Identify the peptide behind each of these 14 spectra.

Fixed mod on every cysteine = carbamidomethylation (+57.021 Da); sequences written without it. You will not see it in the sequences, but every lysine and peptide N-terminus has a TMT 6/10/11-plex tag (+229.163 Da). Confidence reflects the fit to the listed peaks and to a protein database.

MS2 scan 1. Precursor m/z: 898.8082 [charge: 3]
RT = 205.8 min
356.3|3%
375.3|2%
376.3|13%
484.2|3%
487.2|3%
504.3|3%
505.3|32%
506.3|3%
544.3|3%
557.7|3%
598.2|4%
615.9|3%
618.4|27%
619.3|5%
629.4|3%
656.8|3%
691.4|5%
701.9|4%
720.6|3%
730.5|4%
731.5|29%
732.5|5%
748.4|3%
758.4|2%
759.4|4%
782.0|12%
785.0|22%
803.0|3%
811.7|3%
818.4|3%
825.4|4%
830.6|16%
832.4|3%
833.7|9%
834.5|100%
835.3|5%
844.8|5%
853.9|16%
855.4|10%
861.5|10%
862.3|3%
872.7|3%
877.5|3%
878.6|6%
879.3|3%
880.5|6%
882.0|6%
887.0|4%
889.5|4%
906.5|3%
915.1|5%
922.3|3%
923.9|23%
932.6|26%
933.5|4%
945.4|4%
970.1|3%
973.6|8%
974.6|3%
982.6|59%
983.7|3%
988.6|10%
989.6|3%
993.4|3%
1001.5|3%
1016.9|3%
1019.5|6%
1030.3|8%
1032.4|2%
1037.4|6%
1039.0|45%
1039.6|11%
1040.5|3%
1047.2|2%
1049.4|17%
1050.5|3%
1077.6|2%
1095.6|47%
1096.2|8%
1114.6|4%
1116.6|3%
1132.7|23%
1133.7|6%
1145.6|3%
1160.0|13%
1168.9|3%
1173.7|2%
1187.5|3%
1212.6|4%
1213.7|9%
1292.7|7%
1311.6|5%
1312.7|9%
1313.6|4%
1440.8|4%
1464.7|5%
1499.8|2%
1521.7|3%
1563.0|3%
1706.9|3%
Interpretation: QGEFGLASICN[Deamidated]GGGGASAVLIEK
Confidence in the match: 95%
Not ruled out: n/a
Fragment ions: 376.3 is y1+ | 505.3 is y2+ | 506.3 is y2+ M+1 | 544.3 is b3+ | 615.9 is y11++ | 618.4 is y3+ | 619.3 is y3+ M+1 | 691.4 is b4+ | 701.9 is y13++ | 731.5 is y4+ | 732.5 is y4+ M+1 | 748.4 is b5+ | 782.0 is y14++ | 818.4 is b15++ | 830.6 is y5+ | 853.9 is b16++ | 861.5 is b6+ | 862.3 is b6+ M+1 | 882.0 is y16++ | 923.9 is b18-H2O++ | 932.6 is b7+ | 933.5 is b7+ M+1 | 973.6 is b19-H2O++ | 982.6 is b19++ | 988.6 is y7+ | 989.6 is y7+ M+1 | 1001.5 is b8-H2O+ | 1019.5 is b8+ | 1039.0 is b20++ | 1095.6 is b21++ | 1114.6 is b9-H2O+ | 1116.6 is y9+ | 1132.7 is b9+ | 1133.7 is b9+ M+1 | 1160.0 is b22++ or y22-H2O++ | 1173.7 is y10+ | 1213.7 is y11-NH3+ | 1292.7 is b10+ | 1464.7 is b12+ | 1521.7 is b13+ | 1706.9 is b16+

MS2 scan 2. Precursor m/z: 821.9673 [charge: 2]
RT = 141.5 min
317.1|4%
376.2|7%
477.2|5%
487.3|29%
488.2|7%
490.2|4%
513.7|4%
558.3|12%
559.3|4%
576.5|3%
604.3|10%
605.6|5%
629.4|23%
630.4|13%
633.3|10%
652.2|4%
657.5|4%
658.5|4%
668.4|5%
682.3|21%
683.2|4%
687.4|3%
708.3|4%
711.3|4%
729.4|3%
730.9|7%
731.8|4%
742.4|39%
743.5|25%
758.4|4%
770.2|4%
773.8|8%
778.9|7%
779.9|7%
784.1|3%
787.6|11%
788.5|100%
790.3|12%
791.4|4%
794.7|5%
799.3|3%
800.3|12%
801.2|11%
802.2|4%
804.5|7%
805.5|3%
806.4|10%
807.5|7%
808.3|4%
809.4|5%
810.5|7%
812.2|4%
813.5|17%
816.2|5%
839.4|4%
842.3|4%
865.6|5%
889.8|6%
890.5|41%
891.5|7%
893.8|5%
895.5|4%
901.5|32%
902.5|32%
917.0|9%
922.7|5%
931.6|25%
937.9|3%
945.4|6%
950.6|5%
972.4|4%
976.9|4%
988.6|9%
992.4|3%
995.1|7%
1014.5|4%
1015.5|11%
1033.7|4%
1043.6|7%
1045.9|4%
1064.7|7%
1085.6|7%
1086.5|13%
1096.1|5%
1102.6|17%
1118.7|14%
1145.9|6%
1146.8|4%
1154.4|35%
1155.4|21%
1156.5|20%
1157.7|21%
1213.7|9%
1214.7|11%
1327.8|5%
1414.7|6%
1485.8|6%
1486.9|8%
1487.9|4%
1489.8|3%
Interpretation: SLGAAIPTTDLQAR
Confidence in the match: 99%
Not ruled out: n/a
Fragment ions: 317.1 is b1+ | 487.3 is y4+ or b3+ | 558.3 is b4+ | 559.3 is b4+ M+1 | 629.4 is b5+ | 630.4 is b5+ M+1 | 742.4 is b6+ | 839.4 is b7+ | 901.5 is y8+ | 1014.5 is y9+ | 1085.6 is y10+ | 1213.7 is y12+

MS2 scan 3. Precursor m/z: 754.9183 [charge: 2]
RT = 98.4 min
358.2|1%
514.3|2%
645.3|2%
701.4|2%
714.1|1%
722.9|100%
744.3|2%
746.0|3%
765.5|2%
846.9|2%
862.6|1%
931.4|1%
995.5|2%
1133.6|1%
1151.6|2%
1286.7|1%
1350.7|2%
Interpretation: QGVMVGM[Oxidation]GQK
Confidence in the match: 90%
Not ruled out: n/a
Fragment ions: 514.3 is b3+ | 645.3 is b4+ | 744.3 is b5+ | 746.0 is prec-H2O++ | 931.4 is b7-NH3+

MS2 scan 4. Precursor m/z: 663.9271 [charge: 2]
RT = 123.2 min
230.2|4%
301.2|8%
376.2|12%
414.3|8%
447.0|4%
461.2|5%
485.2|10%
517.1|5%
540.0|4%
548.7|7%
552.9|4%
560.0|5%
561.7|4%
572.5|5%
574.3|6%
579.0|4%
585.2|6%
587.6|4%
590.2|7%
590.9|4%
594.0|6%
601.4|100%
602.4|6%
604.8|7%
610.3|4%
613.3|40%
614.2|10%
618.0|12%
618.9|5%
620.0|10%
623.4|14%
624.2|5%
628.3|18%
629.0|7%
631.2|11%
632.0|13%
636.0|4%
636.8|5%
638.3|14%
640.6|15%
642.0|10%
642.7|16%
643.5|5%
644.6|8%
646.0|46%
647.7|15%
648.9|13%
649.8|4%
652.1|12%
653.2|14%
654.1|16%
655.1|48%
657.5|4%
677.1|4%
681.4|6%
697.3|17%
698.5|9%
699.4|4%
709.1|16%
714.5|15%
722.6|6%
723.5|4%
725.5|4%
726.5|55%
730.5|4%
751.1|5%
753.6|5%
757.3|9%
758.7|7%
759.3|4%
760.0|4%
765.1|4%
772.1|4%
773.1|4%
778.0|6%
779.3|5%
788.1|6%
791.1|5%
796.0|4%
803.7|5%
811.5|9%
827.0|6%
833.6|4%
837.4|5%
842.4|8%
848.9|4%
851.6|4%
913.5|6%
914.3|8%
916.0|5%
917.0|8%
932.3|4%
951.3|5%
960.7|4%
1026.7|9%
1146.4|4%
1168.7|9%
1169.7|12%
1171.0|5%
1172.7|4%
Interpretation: ALAQIPQK
Confidence in the match: 99%
Not ruled out: n/a
Fragment ions: 301.2 is b1+ | 376.2 is y1+ | 414.3 is b2+ | 485.2 is b3+ | 601.4 is y3+ | 602.4 is y3+ M+1 | 613.3 is b4+ | 614.2 is b4+ M+1 | 655.1 is prec-H2O++ | 714.5 is y4+ | 726.5 is b5+ | 842.4 is y5+ | 913.5 is y6+ | 1026.7 is y7+

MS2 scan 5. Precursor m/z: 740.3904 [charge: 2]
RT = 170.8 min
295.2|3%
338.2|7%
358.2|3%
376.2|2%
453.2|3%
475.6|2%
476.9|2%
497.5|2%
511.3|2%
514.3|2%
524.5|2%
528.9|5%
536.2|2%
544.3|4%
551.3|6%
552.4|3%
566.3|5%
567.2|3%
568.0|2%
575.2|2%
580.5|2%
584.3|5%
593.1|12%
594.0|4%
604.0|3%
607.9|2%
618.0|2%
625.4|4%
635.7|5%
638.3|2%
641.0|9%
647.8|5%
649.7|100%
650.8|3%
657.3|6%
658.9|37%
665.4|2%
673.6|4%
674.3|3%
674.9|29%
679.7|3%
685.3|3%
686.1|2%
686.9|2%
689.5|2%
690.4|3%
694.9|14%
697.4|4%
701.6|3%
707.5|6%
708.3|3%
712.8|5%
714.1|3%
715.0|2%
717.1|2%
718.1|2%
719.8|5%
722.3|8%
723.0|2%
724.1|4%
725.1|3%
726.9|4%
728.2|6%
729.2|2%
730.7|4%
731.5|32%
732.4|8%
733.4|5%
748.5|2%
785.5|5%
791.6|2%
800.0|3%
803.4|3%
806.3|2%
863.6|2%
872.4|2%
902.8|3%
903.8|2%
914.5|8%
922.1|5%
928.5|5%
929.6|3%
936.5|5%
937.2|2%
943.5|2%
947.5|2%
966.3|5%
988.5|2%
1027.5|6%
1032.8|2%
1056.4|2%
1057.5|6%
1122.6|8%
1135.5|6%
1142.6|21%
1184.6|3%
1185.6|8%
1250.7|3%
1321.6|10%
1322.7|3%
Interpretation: QWLQEIDRY
Confidence in the match: 99%
Not ruled out: n/a
Fragment ions: 338.2 is y2+ | 358.2 is b1+ | 453.2 is y3+ | 544.3 is b2+ | 566.3 is y4+ | 567.2 is y4+ M+1 | 641.0 is b8-H2O++ | 649.7 is b8++ | 657.3 is b3+ | 731.5 is prec-H2O++ | 785.5 is b4+ | 914.5 is b5+ | 936.5 is y7+ | 1027.5 is b6+ | 1122.6 is y8+ | 1142.6 is b7+

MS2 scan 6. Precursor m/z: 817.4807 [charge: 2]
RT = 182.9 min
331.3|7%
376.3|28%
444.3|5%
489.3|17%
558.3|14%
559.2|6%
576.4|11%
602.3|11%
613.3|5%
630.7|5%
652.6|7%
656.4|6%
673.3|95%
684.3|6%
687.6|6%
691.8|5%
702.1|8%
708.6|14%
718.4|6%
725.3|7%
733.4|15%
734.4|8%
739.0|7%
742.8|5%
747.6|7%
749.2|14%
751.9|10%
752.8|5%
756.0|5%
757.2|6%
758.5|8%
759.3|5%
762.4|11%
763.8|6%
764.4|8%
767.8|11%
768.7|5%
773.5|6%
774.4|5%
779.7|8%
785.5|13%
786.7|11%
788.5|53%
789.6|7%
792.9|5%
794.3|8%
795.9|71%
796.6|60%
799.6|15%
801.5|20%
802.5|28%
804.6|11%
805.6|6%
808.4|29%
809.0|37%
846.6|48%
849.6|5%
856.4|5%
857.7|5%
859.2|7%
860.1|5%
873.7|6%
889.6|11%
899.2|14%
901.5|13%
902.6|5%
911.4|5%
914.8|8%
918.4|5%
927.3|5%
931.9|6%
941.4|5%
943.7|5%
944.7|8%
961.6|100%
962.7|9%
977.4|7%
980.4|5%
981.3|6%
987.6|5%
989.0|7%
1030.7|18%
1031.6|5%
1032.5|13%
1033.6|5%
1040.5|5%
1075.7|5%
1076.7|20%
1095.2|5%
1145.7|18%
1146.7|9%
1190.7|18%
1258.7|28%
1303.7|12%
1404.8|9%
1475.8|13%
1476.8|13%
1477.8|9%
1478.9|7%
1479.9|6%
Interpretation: TLNN[Deamidated]DIMLIK
Confidence in the match: 98%
Not ruled out: n/a
Fragment ions: 331.3 is b1+ | 376.3 is y1+ | 444.3 is b2+ | 489.3 is y2+ | 558.3 is b3+ | 559.2 is b3+ M+1 | 602.3 is y3+ | 656.4 is b4-NH3+ | 673.3 is b4+ | 733.4 is y4+ | 734.4 is y4+ M+1 | 788.5 is b5+ | 789.6 is b5+ M+1 | 808.4 is prec-H2O++ | 846.6 is y5+ | 901.5 is b6+ | 902.6 is b6+ M+1 | 943.7 is y6-H2O+ | 944.7 is y6-NH3+ | 961.6 is y6+ | 962.7 is y6+ M+1 | 1032.5 is b7+ | 1033.6 is b7+ M+1 | 1076.7 is y7+ | 1145.7 is b8+ | 1146.7 is b8+ M+1 | 1190.7 is y8+ | 1258.7 is b9+ | 1303.7 is y9+

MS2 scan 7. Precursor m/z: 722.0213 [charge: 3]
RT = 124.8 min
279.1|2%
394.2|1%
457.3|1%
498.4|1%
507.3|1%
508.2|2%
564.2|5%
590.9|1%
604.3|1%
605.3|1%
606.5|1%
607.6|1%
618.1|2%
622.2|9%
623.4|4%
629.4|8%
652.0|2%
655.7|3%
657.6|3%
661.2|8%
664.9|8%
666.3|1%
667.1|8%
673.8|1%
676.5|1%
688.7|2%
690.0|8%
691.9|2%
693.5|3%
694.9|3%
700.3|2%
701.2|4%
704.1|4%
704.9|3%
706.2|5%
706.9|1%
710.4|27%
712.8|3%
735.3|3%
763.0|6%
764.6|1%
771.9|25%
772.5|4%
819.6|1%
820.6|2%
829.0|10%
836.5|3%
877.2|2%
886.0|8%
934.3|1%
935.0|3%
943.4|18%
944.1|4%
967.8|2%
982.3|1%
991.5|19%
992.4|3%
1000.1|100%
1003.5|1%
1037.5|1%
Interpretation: SIVHPSYNSNTLNNDIM[Oxidation]
Confidence in the match: 99%
Not ruled out: n/a
Fragment ions: 622.2 is y5+ | 623.4 is y5+ M+1 | 664.9 is b10++ | 735.3 is y6+ | 763.0 is b12-H2O++ | 771.9 is b12++ | 829.0 is b13++ | 836.5 is y7+ | 886.0 is b14++ | 943.4 is b15++ | 991.5 is b16-NH3++ or b16-H2O++ | 1000.1 is b16++

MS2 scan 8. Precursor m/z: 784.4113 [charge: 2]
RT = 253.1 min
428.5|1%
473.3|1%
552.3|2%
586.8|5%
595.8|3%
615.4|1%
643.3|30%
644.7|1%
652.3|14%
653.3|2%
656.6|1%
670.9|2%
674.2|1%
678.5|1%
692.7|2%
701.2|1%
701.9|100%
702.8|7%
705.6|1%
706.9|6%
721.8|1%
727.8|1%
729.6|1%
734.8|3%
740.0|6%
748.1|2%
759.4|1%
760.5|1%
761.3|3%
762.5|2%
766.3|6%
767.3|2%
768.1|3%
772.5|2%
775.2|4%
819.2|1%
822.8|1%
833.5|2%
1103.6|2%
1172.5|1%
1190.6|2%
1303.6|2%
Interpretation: ELDSNPFASLVF
Confidence in the match: 90%
Not ruled out: n/a
Fragment ions: 652.3 is b10++ | 775.2 is prec-H2O++ | 1103.6 is b8+ | 1303.6 is b10+

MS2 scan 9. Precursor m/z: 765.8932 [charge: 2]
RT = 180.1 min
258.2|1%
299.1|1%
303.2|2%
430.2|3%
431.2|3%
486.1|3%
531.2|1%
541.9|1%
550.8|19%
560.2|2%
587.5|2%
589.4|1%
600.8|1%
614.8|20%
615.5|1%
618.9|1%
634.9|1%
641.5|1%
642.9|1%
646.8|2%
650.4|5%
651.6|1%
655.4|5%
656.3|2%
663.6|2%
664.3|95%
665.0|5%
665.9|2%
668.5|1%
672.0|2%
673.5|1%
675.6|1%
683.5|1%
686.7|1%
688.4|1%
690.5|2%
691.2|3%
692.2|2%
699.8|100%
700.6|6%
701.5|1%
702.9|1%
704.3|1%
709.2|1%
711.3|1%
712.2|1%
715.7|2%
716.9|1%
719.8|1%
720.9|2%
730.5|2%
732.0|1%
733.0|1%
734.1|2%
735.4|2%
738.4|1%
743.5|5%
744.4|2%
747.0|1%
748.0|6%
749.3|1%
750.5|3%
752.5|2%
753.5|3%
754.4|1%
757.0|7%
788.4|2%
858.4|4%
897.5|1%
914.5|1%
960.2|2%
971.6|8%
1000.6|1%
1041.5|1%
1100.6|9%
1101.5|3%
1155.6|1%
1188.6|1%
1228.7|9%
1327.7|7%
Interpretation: LADDVDLEQVAN
Confidence in the match: 90%
Not ruled out: n/a
Fragment ions: 431.2 is y4+ | 560.2 is y5+ | 655.4 is y6-H2O+ | 656.3 is y6-H2O+ M+1 | 743.5 is b5+ | 744.4 is b5+ M+1 | 757.0 is prec-H2O++ | 858.4 is b6+ | 971.6 is b7+ | 1100.6 is b8+ | 1101.5 is b8+ M+1 | 1228.7 is b9+ | 1327.7 is b10+

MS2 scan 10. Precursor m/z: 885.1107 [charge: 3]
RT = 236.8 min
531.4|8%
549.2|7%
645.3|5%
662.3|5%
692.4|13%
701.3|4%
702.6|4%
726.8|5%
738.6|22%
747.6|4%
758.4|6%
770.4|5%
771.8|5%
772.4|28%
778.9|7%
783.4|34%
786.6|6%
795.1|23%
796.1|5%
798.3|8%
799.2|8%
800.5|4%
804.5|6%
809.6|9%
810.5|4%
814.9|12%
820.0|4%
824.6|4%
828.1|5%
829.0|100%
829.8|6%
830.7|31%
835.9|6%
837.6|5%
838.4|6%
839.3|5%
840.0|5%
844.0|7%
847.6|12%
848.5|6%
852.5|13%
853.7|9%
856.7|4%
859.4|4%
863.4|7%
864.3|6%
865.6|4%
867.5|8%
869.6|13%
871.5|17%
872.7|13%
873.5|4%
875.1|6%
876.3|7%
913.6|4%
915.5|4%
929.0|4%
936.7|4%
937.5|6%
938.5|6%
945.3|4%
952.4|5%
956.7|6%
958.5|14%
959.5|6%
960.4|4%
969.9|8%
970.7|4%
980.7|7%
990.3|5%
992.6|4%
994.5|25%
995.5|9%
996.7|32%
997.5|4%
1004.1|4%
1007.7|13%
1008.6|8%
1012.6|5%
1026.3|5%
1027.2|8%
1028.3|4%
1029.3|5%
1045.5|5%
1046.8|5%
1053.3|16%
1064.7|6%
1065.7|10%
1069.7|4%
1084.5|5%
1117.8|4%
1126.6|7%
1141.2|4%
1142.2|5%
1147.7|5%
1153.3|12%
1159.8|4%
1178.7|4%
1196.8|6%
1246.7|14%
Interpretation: LGMPGCLPAYDALAGQFIEASSR
Confidence in the match: 90%
Not ruled out: n/a
Fragment ions: 531.4 is b3+ | 662.3 is y6+ | 738.6 is b12++ | 795.1 is b13++ | 809.6 is y7+ | 810.5 is y7+ M+1 | 830.7 is b14++ | 937.5 is y8+ | 958.5 is b7+ | 959.5 is b7+ M+1 | 994.5 is y9+ | 995.5 is y9+ M+1 | 996.7 is b17++ | 1053.3 is b18++ or y20-H2O++ | 1065.7 is y10+ | 1126.6 is b9+ | 1153.3 is b20++ | 1178.7 is y11+

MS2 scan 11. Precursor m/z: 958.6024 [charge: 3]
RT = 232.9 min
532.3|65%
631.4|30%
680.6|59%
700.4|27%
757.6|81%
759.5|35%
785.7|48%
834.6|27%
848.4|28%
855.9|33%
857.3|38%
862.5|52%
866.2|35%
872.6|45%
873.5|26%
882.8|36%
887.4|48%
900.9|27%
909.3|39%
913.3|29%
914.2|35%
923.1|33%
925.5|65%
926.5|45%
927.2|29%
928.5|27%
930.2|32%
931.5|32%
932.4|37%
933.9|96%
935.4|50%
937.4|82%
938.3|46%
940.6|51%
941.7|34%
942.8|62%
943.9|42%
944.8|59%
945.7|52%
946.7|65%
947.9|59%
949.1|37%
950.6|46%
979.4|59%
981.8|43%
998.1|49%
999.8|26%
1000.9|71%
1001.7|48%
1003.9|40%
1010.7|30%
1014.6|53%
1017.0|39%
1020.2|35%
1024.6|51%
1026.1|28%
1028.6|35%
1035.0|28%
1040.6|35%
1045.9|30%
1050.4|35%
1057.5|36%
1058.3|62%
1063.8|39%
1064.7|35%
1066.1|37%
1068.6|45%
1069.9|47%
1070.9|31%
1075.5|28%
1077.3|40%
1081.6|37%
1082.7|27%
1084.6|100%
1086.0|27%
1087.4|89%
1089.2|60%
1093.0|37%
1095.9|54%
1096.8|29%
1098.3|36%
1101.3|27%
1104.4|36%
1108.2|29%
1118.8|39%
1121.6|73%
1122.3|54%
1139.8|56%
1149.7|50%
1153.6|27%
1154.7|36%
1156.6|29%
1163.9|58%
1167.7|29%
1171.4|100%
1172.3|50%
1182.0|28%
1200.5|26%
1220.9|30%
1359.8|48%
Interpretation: KLPPGPTPLPIFGNILQVGVK selected as M+1
Confidence in the match: 99%
Not ruled out: n/a
Fragment ions: 532.3 is y3+ | 631.4 is y4+ | 700.4 is b2+ | 757.6 is y12++ | 759.5 is y5+ | 785.7 is b11++ | 862.5 is y14++ | 872.6 is y6+ | 873.5 is y6+ M+1 | 913.3 is y15++ | 944.8 is b14++ | 1087.4 is y19++ | 1149.7 is b7+ | 1156.6 is y9+ | 1171.4 is b18++ | 1359.8 is b9+

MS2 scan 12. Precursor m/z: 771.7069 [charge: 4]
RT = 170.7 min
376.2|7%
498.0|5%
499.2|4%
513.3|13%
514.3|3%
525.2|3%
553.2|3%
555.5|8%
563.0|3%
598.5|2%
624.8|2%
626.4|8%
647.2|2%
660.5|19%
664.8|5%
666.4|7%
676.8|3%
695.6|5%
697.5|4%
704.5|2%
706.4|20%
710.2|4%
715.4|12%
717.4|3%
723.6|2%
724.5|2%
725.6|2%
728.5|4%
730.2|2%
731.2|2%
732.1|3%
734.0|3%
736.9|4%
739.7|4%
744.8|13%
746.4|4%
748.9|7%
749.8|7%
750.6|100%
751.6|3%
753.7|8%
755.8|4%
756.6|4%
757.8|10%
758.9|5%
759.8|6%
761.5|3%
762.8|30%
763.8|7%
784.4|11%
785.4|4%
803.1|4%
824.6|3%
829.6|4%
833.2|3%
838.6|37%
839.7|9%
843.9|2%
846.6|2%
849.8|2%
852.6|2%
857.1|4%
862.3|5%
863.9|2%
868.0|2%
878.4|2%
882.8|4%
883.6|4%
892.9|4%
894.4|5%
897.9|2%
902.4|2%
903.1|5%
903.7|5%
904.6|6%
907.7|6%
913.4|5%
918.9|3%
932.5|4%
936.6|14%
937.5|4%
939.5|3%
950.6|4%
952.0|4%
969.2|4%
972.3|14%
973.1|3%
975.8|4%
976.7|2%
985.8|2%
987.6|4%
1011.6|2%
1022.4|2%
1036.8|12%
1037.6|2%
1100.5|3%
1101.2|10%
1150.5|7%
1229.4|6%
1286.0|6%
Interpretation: VGLVQNRIPLPTSAPVAEQVSALHK selected as M+1
Confidence in the match: 99%
Not ruled out: n/a
Fragment ions: 376.2 is y1+ | 513.3 is y2+ | 514.3 is y2+ M+1 | 598.5 is b4+ | 626.4 is y3+ | 660.5 is b10++ | 697.5 is y4+ | 750.6 is b12-H2O++ | 784.4 is y5+ | 785.4 is y5+ M+1 | 838.6 is b14++ | 936.6 is b16++ | 972.3 is b17++ | 1011.6 is y7+ | 1036.8 is b18++

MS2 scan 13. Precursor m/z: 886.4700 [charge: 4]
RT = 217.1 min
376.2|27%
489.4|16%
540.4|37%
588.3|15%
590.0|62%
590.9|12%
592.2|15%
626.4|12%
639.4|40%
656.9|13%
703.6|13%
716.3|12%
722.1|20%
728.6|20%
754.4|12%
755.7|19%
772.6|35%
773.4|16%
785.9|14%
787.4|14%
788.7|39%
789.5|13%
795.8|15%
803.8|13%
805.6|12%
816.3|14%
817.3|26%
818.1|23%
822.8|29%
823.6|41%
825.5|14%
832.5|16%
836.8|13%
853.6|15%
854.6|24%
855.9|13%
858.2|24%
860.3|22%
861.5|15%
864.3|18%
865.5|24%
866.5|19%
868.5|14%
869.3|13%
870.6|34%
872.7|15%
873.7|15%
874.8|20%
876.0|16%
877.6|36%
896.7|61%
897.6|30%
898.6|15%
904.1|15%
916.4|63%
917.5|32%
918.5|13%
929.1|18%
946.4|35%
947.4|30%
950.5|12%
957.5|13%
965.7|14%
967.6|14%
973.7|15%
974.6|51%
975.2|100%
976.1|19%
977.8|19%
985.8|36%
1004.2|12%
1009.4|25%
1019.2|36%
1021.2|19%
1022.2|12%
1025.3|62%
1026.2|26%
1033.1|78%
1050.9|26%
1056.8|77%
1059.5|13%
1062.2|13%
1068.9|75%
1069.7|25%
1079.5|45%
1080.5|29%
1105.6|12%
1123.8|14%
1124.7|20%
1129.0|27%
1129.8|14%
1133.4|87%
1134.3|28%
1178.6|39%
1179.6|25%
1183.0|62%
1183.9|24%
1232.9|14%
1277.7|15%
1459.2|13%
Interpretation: WGDAGAEYVVESTGVFTTMEKAGAHLK selected as M+1
Confidence in the match: 99%
Not ruled out: n/a
Fragment ions: 376.2 is y1+ | 489.4 is y2+ | 588.3 is b3+ | 626.4 is y3+ | 716.3 is b5+ | 754.4 is y5+ | 772.6 is y10++ | 787.4 is b6+ | 825.5 is y6+ | 896.7 is y12++ | 916.4 is b7+ | 917.5 is b7+ M+1 | 946.4 is y13++ | 974.6 is y14++ | 985.8 is y24+++ | 1025.3 is y15++ | 1068.9 is y16++ | 1079.5 is b8+ | 1080.5 is b8+ M+1 | 1133.4 is y17++ | 1178.6 is b9+ | 1179.6 is b9+ M+1 | 1183.0 is y18++ or y7+ | 1277.7 is b10+

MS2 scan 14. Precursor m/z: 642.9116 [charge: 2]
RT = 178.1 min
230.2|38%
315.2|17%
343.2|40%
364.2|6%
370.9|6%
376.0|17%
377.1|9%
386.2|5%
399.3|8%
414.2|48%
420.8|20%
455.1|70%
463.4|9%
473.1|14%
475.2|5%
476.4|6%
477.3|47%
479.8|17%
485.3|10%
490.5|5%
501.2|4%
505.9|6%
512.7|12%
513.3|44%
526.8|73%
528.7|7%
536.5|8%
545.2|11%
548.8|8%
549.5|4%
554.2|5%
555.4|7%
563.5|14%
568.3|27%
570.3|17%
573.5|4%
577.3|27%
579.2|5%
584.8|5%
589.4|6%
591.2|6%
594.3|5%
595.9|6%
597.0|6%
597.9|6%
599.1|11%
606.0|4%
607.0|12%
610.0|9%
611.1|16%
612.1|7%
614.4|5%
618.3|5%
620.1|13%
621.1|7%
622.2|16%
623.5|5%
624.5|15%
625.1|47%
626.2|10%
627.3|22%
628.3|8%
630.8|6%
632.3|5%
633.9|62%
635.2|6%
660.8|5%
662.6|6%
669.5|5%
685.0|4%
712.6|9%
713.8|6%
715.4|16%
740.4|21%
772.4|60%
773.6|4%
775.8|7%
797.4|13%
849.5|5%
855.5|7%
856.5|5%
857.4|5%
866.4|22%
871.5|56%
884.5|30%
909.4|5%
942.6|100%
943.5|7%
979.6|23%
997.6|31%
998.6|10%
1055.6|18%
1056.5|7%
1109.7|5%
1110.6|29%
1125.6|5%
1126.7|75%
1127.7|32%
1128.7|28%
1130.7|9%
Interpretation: LAVGGLGSIIR
Confidence in the match: 99%
Not ruled out: n/a
Fragment ions: 315.2 is a1+ | 343.2 is b1+ | 386.2 is a2+ | 414.2 is b2+ | 485.3 is a3+ | 513.3 is b3+ | 545.2 is y5+ | 570.3 is b4+ | 627.3 is b5+ | 628.3 is b5+ M+1 | 633.9 is prec-H2O++ | 715.4 is y7+ | 740.4 is b6+ | 772.4 is y8+ | 773.6 is y8+ M+1 | 797.4 is b7+ | 866.4 is b8-H2O+ | 871.5 is y9+ | 884.5 is b8+ | 942.6 is y10+ | 943.5 is y10+ M+1 | 979.6 is b9-H2O+ | 997.6 is b9+ | 998.6 is b9+ M+1 | 1110.6 is b10+

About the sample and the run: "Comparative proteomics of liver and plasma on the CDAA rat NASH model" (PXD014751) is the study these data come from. Sample from Rattus norvegicus. Digestion of the proteins employed trypsin. Setup: Orbitrap Fusion Lumos, CID. Fragment tolerance: 0.5 m/z.